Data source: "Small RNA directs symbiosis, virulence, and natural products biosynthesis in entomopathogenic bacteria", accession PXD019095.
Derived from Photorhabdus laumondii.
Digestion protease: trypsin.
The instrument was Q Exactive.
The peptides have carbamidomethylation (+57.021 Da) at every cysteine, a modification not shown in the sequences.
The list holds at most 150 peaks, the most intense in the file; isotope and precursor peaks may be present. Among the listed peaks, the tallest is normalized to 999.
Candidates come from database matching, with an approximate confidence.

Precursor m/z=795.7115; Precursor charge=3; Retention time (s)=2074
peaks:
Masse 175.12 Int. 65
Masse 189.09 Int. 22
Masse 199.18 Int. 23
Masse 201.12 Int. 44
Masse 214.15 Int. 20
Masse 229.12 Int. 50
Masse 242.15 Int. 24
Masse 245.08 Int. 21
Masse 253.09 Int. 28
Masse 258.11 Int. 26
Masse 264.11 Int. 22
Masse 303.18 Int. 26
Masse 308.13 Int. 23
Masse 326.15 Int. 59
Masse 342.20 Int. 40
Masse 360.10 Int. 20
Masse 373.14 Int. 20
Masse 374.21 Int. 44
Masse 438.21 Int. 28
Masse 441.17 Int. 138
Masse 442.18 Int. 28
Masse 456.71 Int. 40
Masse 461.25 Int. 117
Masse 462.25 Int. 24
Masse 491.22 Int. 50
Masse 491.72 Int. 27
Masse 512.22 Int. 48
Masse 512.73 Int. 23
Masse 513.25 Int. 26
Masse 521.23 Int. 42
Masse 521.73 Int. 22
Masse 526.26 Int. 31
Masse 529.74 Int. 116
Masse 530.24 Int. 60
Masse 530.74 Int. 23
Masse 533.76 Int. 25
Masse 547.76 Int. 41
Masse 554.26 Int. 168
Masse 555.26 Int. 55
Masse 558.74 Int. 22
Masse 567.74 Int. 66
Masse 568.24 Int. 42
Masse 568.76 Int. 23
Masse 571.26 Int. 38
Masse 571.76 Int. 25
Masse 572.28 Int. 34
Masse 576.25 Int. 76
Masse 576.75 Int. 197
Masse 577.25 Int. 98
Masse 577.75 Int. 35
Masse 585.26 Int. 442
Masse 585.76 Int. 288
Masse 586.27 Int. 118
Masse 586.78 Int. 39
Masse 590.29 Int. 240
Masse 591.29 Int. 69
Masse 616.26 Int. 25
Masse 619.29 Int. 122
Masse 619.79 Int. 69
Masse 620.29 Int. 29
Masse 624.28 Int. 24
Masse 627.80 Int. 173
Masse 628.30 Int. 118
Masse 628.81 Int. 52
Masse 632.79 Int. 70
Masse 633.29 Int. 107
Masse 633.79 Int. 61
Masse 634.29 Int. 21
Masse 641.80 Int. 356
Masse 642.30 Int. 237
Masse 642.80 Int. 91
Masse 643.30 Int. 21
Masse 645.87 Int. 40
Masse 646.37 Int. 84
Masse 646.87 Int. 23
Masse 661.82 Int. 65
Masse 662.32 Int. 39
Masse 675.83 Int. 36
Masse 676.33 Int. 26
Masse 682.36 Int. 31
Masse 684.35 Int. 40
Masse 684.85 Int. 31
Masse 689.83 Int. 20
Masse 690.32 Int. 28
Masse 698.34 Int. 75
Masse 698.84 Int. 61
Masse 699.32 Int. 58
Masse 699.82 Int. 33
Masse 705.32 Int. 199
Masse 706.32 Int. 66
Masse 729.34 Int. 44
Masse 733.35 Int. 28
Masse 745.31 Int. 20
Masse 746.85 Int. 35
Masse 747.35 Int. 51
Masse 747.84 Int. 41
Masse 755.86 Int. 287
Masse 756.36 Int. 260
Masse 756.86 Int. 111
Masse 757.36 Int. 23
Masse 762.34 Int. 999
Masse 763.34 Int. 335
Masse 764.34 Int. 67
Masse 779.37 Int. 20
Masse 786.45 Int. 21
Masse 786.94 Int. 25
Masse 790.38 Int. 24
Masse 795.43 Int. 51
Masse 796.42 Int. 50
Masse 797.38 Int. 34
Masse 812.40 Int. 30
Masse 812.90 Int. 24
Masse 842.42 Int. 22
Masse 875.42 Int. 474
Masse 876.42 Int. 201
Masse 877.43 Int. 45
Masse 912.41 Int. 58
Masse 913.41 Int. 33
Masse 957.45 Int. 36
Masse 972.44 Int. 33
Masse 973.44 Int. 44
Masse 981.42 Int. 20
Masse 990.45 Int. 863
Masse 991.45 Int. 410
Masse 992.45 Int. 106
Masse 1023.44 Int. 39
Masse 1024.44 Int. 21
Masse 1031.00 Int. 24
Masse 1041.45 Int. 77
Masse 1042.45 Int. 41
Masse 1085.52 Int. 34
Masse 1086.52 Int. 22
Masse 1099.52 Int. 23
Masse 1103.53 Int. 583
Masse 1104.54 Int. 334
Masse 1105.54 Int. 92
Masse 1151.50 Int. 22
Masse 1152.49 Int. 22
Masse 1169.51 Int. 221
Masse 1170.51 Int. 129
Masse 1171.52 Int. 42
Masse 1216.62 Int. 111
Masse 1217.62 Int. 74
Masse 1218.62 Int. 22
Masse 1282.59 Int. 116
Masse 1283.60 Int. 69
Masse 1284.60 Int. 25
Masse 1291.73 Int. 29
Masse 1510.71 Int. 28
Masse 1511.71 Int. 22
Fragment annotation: y1 = 175.12, y2 = 303.18, y3 = 374.21, y4 = 461.25, y5 = 590.29, y6 = 705.32, y7 = 762.34, y8 = 875.42, y8^2+ = 438.21, y9 = 990.45, y10 = 1103.53, y11 = 1216.62, b2 = 189.09, b3 = 326.15, b4 = 441.17, b5 = 554.26, b6 = 682.36, b7 = 797.38, b8 = 912.41, b8^2+ = 456.71, b9 = 1041.45, b9^2+ = 521.23, b10 = 1169.51, b10^2+ = 585.26, b11 = 1282.59, b11^2+ = 641.80, b12^2+ = 698.34, b13 = 1510.71, b13^2+ = 755.86, b14^2+ = 812.40, y5-18 = 572.28, y7-17 = 745.31, y9-18 = 972.44, y10-18 = 1085.52, b3-18 = 308.13, b7-18 = 779.37, b9-18 = 1023.44, b9-18^2+ = 512.22, b10-18 = 1151.50, b10-18^2+ = 576.25, b10-17^2+ = 576.75, b11-18^2+ = 632.79, b11-17^2+ = 633.29, b12-17^2+ = 689.83, b13-18^2+ = 746.85, b13-17^2+ = 747.35, a5 = 526.26, int DI-28 = 201.12, int QI-28 = 214.15, int DI = 229.12, int QI = 242.15, int DE = 245.08, int HD = 253.09, int EQ = 258.11, int ILD = 342.20, int DDE = 360.10, int DEQ = 373.14, b4 M+1 = 442.18, y4 M+1 = 462.25, b9-18^2+ M+1 = 512.73, b9^2+ M+1 = 521.73, b5 M+1 = 555.26, b10-17^2+ M+1 = 577.25, b10-17^2+ M+2 = 577.75, b10^2+ M+1 = 585.76, b10^2+ M+2 = 586.27, y5 M+1 = 591.29, b11-17^2+ M+1 = 633.79, b11-17^2+ M+2 = 634.29, b11^2+ M+1 = 642.30, b11^2+ M+2 = 642.80, b11^2+ M+3 = 643.30, b12^2+ M+1 = 698.84, y6 M+1 = 706.32, b13-17^2+ M+1 = 747.84, b13^2+ M+1 = 756.36, b13^2+ M+2 = 756.86, b13^2+ M+3 = 757.36, y7 M+1 = 763.34, y7 M+2 = 764.34, b14^2+ M+1 = 812.90, y8 M+1 = 876.42, y8 M+2 = 877.43, b8 M+1 = 913.41, y9 M+1 = 991.45, y9 M+2 = 992.45, b9-18 M+1 = 1024.44, b9 M+1 = 1042.45, y10-18 M+1 = 1086.52, y10 M+1 = 1104.54, y10 M+2 = 1105.54, b10-18 M+1 = 1152.49, b10 M+1 = 1170.51, b10 M+2 = 1171.52, y11 M+1 = 1217.62, y11 M+2 = 1218.62, b11 M+1 = 1283.60, b11 M+2 = 1284.60, b13 M+1 = 1511.71
Interpretation: STHDIKDDEQILDLGDESAQR [very strong]
Modifications: none | Formula: C97H157N29O41 | Calculated mass: 2384.1092 Da | Intensity explained: 83% | Bond coverage: 19 of 20 | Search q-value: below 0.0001 | From protein: Phosphoglycerate kinase (pgk, Q7N7Z5) | Location: 273-293 | Measured neutral mass: 2384.113 Da | Order not shown by the fragments: S1-T2